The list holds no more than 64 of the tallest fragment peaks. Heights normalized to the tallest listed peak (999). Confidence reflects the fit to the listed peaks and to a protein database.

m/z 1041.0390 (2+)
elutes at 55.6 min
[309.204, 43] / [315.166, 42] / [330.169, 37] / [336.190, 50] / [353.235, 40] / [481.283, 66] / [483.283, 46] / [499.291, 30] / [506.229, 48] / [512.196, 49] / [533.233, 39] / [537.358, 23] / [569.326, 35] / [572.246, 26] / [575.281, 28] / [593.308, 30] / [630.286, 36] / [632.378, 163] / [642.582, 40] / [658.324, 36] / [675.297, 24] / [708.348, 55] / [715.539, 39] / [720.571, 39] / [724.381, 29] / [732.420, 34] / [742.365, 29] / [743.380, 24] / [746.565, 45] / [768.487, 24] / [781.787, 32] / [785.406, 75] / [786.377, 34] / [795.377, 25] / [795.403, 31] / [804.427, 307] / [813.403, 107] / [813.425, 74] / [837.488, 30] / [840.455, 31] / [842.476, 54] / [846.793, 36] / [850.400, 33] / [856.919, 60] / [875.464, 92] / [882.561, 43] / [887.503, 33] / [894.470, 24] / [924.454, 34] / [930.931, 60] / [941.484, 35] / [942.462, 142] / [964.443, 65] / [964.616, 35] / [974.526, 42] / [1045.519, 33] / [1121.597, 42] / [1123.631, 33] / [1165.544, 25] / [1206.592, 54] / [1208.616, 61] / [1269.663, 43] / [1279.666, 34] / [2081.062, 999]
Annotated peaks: {"632.378": "y6", "804.427": "y8 +GD", "875.464": "y9 +A", "974.526": "y10 +V", "1121.597": "y11 +F", "499.291": "b6", "742.365": "b9 +GDA", "813.403": "b10 +A", "1206.592": "b13 +FFV", "481.283": "b6-H2O", "795.403": "b10-H2O", "942.462": "b11-H2O", "2081.062": "parent"}
Best hit: SLGLGAGDAAFFVAGDPAVFAK - very likely, 90%
Molecular formula: C97H145N23O28
Mass error: +0.2 ppm
Source protein: Aspartate--tRNA(Asp/Asn) ligase (aspS, Q9A734)
Precursor neutral mass: 2080.063 Da
Peptide ends: one end was not made by the enzyme
Order taken from the database: S1-A6, G7-A9, G15-D16, P17-K22

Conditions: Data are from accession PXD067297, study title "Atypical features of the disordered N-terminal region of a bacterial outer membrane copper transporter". The sample is from Caulobacter vibrioides NA1000. Experimental condition: strain: NA1000; medium: PYE. Enzyme used for proteolysis: trypsin. MS instrument: timsTOF Pro.